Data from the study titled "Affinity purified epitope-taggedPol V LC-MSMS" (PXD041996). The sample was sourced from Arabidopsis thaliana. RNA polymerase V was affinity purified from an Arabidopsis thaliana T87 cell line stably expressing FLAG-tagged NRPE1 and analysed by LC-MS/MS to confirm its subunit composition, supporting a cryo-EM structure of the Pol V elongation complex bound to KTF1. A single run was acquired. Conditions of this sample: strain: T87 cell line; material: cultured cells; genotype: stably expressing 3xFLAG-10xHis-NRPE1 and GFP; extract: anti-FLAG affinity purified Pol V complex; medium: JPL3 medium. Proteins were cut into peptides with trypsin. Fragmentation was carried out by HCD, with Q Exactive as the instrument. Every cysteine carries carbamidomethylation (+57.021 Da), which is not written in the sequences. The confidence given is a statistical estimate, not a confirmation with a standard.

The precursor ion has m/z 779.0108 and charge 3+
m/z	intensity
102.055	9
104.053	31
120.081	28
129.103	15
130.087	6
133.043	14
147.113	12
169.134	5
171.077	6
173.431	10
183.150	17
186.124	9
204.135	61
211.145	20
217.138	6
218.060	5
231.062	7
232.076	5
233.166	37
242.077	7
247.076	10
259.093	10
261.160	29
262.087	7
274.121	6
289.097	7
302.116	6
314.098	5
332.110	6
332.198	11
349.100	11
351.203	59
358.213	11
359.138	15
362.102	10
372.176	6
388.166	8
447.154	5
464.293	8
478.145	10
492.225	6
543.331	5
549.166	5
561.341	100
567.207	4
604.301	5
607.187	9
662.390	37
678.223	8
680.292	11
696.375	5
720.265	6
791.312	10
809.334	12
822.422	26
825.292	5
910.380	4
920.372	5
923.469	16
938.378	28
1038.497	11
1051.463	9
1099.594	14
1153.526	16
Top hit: LFACGMEELMDDTCTPLFGK
Conf.: near certain
Calculated mass: 2334.0040 Da | Mass error: +2.8 ppm | Bonds covered: 17 of 19 | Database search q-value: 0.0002 | Precursor neutral mass: 2334.011 Da
Ions assigned: 561.341 (y5), 204.135 (y2), 351.203 (y3), 233.166 (a2), 662.390 (y6), 104.053 (M immonium), 261.160 (b2), 120.081 (F immonium), 938.378 (b8), 822.422 (y7), 211.145 (internal-PL), 183.150 (internal-PL-CO), 1153.526 (y10), 923.469 (y8), 129.103 (y1-H2O), 359.138 (internal-CTP), 133.043 (C(cam) immonium), 809.334 (b7), 147.113 (y1), 349.100 (internal-CGM), 680.292 (b6), 1038.497 (y9), 332.198 (b3), 358.213 (internal-PLF), 259.093 (internal-EE), 247.076 (internal-MD), 478.145 (internal-CGME), 362.102 (internal-MDD), 102.055 (E immonium), 1051.463 (b9), 186.124 (y2-H2O), 464.293 (y4), 289.097 (internal-ACG), 262.087 (internal-TC), 231.062 (internal-DD), 492.225 (b4), 332.110 (internal-DDT), 372.176 (internal-EEL), 130.087 (y1-NH3), 218.060 (internal-CG), 920.372 (b8-H2O), 232.076 (internal-AC), 447.154 (internal-GMEE), 314.098 (internal-DDT-H2O), 910.380 (a8)